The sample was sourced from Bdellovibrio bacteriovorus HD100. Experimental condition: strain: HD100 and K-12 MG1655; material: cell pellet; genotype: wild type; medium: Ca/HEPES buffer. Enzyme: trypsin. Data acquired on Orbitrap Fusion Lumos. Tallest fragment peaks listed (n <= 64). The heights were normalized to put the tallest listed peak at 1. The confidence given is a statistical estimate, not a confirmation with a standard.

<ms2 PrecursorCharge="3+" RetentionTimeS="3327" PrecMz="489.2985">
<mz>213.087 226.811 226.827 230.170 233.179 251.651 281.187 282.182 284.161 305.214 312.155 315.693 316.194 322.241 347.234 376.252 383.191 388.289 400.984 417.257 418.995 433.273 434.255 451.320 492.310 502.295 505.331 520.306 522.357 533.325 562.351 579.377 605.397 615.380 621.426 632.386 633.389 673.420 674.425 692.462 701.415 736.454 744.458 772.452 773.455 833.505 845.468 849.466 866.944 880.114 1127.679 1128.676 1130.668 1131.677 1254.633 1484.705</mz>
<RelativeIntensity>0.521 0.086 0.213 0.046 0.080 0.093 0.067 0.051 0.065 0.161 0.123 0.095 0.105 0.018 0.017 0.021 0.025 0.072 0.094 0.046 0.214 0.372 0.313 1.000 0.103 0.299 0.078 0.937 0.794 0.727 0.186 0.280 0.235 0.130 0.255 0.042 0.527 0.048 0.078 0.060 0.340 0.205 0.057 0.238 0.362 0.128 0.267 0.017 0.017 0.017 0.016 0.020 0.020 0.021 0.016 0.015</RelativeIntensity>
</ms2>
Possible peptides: {"(+304.21)-QSLPDVAK(+304.21)": 0.99}
Formula: C53[13C]14H114N12[15N]4O19
Intensity explained: 59%
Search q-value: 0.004
Precursor neutral mass: 1464.874 Da
Assignments: 451.320 y1 | 520.306 b2 | 522.357 y2 | 633.389 b3 | 213.087 int(PD) | 433.273 b1 | 502.295 b2-18 | 845.468 b5 | 621.426 y3 | 605.397 a3 | 736.454 y4 | 305.214 intact tag | 615.380 b3-18 | 833.505 y5 | 312.155 int(PDV) | 492.310 a2 | 505.331 y2-17 | 417.257 y5^2+ | 383.191 int(PDVA)